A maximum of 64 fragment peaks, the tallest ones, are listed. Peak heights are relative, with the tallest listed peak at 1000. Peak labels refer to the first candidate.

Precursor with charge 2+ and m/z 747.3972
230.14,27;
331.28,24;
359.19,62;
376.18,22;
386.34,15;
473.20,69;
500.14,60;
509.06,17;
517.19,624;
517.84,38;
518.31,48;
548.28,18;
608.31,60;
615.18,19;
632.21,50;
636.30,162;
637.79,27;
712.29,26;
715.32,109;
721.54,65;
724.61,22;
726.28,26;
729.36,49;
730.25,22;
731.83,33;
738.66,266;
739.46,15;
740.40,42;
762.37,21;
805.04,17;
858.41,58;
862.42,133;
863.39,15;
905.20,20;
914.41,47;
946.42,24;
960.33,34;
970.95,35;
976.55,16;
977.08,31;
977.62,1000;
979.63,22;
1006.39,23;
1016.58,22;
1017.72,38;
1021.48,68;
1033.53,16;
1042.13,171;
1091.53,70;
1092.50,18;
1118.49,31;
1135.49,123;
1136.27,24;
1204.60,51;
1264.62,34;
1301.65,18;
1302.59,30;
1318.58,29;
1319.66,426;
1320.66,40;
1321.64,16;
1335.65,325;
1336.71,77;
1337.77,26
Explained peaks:
b6 977.62
y4 517.19
b9 1319.66
precursor-H2O++ 738.66
b3 636.30
b5 862.42
y9 1135.49
b7 1091.53
b2 473.20
y8 1021.48
b1 359.19
a3 608.31
y4-NH3 500.14
y7 858.41
b8 1204.60
y5 632.21
b9 isotope 1320.66
y9-NH3 1118.49
b9-NH3 1302.59
a1 331.28
b9-H2O 1301.65
b7 isotope 1092.50
b5 isotope 863.39
Peptide: (+229.16)-ENYLIDNLDR, 99%
Mass error: +4.9 ppm; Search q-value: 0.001; Measured neutral mass: 1492.780 Da; Order not shown by the fragments: none

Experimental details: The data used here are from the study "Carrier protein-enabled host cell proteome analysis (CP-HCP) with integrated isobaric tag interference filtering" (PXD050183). Sample: Escherichia coli. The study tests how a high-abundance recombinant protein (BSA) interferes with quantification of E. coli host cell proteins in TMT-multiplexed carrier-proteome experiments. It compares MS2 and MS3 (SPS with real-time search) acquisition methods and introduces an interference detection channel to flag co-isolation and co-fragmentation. Sample details: strain: DH5-alpha; material: cell lysate digest; medium: LB broth. enzyme=trypsin. Instrument and fragmentation method: Orbitrap Fusion, CID. Fragments were measured at unit resolution, so match them within 0.5 m/z.